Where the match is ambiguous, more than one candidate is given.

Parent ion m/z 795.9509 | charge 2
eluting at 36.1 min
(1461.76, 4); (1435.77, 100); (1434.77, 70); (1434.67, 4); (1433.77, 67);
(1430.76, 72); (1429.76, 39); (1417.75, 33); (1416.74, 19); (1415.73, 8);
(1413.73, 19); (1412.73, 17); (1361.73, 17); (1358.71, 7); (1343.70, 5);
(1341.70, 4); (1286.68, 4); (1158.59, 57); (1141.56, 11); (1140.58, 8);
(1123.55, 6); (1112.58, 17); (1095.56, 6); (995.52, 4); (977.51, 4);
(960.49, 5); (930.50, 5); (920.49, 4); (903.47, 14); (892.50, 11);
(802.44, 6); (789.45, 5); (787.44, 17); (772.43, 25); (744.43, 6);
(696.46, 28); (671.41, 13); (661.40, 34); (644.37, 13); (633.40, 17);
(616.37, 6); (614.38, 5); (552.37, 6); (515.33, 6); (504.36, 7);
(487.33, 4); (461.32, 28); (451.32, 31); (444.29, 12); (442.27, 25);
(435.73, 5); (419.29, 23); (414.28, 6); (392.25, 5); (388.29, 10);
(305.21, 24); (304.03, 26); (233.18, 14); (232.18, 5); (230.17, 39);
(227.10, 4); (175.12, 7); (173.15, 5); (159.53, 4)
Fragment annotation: 451.32 y1+ +K[TMTpro], 614.38 y2+ +Y, 671.41 y3+ +G, 802.44 y4+ +M, 930.50 y5+ +Q, 461.32 b1+ +[TMTpro]-R, 661.40 b3+ +AE, 789.45 b4+ +Q, 920.49 b5+ +M, 977.51 b6+ +G, 1140.58 b7+ +Y, 1112.58 y7-H2O+, 515.33 b2-NH3+, 644.37 b3-NH3+, 772.43 b4-NH3+, 903.47 b5-NH3+, 960.49 b6-NH3+, 1123.55 b7-NH3+, 504.36 a2+, 633.40 a3+, 892.50 a5+, 787.44 prec-NH3++, 305.21 whole tag
Best hit: [TMTpro]-RAEQMGYK[TMTpro] (0.99)
PTMs: a TMTpro tag on the N-terminus and a TMTpro tag on K8
Chemical formula: C57[13C]14H117N15[15N]4O19S
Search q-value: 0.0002
Taxon: Rattus norvegicus
Precursor neutral mass: 1589.887 Da
Order not shown by the fragments: A2-E3

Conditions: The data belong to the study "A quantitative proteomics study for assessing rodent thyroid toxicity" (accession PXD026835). Taxon: Rattus norvegicus. Recorded for this sample: strain: Wistar (RjHan:WI), male; material: liver; fraction: 1. The sample was digested using trypsin. Instrument and fragmentation method: Q Exactive HF, HCD.